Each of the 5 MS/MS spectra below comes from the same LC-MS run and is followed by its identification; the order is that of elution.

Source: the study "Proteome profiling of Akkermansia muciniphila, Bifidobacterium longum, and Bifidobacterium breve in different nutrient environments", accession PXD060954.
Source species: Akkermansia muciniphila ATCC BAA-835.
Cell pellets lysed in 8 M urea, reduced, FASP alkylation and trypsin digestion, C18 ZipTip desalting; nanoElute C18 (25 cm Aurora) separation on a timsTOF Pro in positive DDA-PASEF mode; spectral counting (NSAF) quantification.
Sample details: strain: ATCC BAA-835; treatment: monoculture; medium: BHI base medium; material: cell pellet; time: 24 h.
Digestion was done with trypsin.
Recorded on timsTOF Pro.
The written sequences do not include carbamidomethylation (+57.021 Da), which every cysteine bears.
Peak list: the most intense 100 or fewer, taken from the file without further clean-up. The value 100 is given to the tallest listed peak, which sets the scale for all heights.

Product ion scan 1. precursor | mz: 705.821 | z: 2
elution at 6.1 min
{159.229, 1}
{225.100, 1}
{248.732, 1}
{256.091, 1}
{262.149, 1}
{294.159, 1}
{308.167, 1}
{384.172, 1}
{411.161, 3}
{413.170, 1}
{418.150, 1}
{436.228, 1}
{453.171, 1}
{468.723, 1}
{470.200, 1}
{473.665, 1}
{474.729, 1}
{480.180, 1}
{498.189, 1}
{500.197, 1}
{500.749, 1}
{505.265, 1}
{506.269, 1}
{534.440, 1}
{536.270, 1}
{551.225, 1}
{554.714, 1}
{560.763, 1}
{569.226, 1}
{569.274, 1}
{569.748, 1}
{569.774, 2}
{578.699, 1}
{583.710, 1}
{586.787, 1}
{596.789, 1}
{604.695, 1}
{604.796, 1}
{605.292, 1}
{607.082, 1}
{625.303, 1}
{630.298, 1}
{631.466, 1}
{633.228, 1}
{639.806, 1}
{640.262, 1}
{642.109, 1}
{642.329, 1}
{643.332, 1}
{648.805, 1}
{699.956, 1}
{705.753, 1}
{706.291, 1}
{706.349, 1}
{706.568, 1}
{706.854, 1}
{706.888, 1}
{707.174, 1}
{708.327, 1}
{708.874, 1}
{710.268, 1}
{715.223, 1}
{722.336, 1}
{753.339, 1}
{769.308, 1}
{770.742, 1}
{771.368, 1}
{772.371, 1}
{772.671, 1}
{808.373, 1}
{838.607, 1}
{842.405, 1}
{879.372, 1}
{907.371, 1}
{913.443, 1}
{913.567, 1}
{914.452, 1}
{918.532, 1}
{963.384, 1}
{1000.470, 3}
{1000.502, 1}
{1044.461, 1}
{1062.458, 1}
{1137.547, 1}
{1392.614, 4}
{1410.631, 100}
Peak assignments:
m/z 256.091: b3-H2O
m/z 262.149: y2
m/z 411.161: b4
m/z 470.200: a5
m/z 480.180: b5-H2O
m/z 498.189: b5
m/z 500.749: y10++
m/z 505.265: y5
m/z 551.225: b6-H2O
m/z 560.763: y11-NH3++
m/z 569.226: b6
m/z 569.274: y11++
m/z 604.796: y12++
m/z 625.303: y6-NH3
m/z 640.262: b7
m/z 642.329: y6
m/z 769.308: b8
m/z 771.368: y7
m/z 842.405: y8
m/z 913.443: y9
m/z 963.384: b10
m/z 1000.470: y10
m/z 1044.461: b11-H2O
m/z 1062.458: b11
m/z 1137.547: y11
m/z 1410.631: prec
Ranked matches:
* DSAHSAAEHGVSSR, probability 0.90

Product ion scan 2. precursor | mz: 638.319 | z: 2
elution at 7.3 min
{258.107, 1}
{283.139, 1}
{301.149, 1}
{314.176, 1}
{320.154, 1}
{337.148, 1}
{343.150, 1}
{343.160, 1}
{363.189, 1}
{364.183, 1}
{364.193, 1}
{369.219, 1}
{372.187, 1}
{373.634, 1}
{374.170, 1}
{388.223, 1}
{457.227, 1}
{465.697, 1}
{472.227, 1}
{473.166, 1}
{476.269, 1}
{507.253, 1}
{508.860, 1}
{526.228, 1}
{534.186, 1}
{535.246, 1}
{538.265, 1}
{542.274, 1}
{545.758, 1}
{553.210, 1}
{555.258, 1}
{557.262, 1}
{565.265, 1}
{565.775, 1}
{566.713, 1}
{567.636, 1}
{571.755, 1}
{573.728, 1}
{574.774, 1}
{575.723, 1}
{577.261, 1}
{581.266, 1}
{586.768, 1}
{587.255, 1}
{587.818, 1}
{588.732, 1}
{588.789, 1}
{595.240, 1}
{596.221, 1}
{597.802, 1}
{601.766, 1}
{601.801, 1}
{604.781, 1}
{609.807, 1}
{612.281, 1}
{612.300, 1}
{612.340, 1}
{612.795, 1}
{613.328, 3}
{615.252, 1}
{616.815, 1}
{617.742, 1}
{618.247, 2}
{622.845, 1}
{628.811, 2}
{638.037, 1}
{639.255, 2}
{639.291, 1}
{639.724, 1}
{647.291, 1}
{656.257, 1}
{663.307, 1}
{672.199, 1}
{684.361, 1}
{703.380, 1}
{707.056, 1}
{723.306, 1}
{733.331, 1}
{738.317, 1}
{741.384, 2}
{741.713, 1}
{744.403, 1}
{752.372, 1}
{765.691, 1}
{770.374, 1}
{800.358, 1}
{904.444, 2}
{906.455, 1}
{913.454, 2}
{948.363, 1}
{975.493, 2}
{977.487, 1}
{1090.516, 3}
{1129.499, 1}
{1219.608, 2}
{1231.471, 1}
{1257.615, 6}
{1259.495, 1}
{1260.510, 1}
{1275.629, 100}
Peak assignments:
m/z 283.139: b3-H2O
m/z 301.149: b3
m/z 363.189: y3
m/z 372.187: b4
m/z 457.227: b8++
m/z 476.269: y4
m/z 507.253: a5
m/z 535.246: b5
m/z 545.758: y9++
m/z 565.265: b10++
m/z 609.807: y10++
m/z 613.328: y5
m/z 663.307: b6
m/z 741.384: y6
m/z 800.358: b7
m/z 904.444: y7
m/z 913.454: b8
m/z 975.493: y8
m/z 1090.516: y9
m/z 1275.629: prec
Ranked matches:
* GKDAYQHLTDK, probability 0.90

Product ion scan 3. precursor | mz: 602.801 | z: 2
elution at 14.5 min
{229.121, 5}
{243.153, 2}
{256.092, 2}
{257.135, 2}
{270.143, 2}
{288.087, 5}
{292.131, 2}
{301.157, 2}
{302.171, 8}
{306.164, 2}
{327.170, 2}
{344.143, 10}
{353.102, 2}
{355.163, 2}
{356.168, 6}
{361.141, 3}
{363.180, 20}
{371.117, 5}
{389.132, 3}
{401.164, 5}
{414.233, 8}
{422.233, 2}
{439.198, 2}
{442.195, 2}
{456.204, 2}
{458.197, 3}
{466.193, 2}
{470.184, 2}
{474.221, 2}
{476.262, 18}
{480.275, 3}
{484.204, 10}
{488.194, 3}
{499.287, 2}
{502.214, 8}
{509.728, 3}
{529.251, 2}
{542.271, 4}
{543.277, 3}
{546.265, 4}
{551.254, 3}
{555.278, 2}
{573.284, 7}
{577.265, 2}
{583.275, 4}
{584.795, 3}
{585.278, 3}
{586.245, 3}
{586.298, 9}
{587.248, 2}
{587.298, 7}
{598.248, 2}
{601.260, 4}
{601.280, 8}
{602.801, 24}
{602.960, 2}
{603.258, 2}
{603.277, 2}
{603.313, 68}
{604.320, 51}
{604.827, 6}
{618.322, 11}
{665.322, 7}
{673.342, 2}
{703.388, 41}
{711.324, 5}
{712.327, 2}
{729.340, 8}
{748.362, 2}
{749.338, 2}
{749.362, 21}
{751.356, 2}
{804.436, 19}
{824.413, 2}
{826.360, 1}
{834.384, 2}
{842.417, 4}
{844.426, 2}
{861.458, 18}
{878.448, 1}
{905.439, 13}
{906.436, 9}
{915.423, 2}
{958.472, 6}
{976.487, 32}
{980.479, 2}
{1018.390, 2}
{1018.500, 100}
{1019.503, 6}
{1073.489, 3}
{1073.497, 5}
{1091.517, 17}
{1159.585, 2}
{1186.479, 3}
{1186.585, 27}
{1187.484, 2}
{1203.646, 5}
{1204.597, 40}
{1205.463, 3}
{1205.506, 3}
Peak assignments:
m/z 229.121: b2
m/z 306.164: y2
m/z 344.143: b3
m/z 363.180: y3
m/z 389.132: internal DDGT
m/z 401.164: b4
m/z 422.233: y8-H2O++
m/z 474.221: a5
m/z 476.262: y4
m/z 484.204: b5-H2O
m/z 502.214: b5
m/z 546.265: y10++
m/z 583.275: b6-H2O
m/z 602.801: prec++
m/z 703.388: y6
m/z 711.324: b7-H2O
m/z 712.327: b7-H2O 13C
m/z 729.340: b7
m/z 804.436: y7
m/z 824.413: b8-H2O
m/z 842.417: b8
m/z 844.426: y8-NH3
m/z 861.458: y8
m/z 958.472: y9-H2O
m/z 976.487: y9
m/z 1073.497: y10-H2O
m/z 1091.517: y10
m/z 1204.597: prec
Ranked matches:
* LDDGTVQLGMR, probability 0.99

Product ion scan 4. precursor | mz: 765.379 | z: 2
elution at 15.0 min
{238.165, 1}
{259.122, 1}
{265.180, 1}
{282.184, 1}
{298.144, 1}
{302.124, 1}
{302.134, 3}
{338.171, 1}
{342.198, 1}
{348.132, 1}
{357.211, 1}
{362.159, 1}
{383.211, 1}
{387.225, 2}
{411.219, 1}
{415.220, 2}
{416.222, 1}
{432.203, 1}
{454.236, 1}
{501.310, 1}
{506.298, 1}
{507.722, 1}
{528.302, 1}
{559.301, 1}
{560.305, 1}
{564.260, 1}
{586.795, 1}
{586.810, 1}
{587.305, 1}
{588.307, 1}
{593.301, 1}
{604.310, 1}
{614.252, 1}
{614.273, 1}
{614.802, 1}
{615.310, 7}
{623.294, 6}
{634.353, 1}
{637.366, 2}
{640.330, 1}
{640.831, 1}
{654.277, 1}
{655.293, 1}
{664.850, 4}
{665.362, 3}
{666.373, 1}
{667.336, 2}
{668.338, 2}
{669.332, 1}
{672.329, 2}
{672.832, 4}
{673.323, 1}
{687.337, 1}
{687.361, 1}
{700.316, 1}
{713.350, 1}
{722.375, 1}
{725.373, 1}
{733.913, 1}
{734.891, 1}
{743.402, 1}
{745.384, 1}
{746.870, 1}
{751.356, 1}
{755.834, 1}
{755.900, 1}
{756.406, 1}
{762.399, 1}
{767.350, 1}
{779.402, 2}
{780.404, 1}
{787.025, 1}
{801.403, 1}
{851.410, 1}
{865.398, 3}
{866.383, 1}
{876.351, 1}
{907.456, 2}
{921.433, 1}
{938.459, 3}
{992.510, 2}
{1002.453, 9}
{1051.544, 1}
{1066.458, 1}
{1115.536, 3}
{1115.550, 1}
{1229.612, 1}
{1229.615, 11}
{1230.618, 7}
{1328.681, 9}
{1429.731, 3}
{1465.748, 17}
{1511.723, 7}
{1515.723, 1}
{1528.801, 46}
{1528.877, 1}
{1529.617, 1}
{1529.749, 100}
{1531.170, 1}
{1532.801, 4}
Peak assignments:
m/z 302.134: b3
m/z 387.225: a4
m/z 415.220: b4
m/z 416.222: b4 13C
m/z 454.236: b8++
m/z 528.302: b5
m/z 559.301: y5-CH4SO
m/z 623.294: y5
m/z 637.366: a6
m/z 640.330: y11-CH4SO++
m/z 640.831: y11-CH4SO++ 13C
m/z 665.362: b6
m/z 672.329: y11++
m/z 687.361: y6-CH4SO
m/z 713.350: y12-NH3++
m/z 751.356: y6
m/z 779.402: b7
m/z 780.404: b7 13C
m/z 801.403: y7-CH4SO
m/z 865.398: y7
m/z 907.456: b8
m/z 938.459: y8-CH4SO
m/z 1002.453: y8
m/z 1051.544: y9-CH4SO
m/z 1115.536: y9
m/z 1529.749: prec
Ranked matches:
* SVDILHNQPFM[+15.9949]GR, probability 0.90

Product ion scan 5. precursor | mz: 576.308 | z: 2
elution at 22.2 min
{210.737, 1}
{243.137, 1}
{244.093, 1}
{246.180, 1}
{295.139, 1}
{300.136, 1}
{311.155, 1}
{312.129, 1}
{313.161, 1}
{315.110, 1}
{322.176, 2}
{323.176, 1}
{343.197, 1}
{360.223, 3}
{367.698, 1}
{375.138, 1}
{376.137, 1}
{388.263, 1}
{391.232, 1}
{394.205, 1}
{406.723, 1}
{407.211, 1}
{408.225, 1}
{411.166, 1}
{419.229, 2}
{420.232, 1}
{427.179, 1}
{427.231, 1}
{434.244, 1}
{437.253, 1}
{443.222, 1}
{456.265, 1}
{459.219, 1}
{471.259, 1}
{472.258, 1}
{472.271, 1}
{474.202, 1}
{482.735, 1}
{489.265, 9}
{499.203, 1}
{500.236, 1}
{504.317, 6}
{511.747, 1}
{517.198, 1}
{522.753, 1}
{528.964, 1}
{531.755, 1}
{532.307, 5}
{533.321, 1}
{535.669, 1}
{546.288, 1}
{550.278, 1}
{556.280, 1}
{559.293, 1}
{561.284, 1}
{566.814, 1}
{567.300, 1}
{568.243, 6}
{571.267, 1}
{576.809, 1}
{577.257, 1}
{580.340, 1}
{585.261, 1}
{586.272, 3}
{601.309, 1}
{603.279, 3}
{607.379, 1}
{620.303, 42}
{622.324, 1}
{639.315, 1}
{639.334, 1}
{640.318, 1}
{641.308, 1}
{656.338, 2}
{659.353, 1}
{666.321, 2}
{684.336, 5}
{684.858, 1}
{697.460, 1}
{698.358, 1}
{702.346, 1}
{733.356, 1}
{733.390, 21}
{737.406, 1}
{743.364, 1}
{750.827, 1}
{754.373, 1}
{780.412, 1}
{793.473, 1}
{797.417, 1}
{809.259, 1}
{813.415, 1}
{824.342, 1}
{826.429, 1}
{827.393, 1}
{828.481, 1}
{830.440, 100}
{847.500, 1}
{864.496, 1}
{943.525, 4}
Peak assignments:
m/z 244.093: internal EN
m/z 246.180: y2
m/z 322.176: b3
m/z 343.197: y3-NH3
m/z 360.223: y3
m/z 391.232: a4
m/z 406.723: y7-H2O++
m/z 407.211: y7-NH3++
m/z 419.229: b4
m/z 420.232: b4 13C
m/z 471.259: y4-H2O
m/z 472.271: y8++
m/z 474.202: internal MENV
m/z 489.265: y4
m/z 504.317: a5
m/z 532.307: b5
m/z 567.300: prec-H2O++
m/z 603.279: y5-NH3
m/z 620.303: y5
m/z 684.336: internal PLMENV
m/z 733.390: y6
m/z 813.415: y7-NH3
m/z 830.440: y7
m/z 943.525: y8
Ranked matches:
* [-17.0265]-QPIPLMENVK, probability 0.99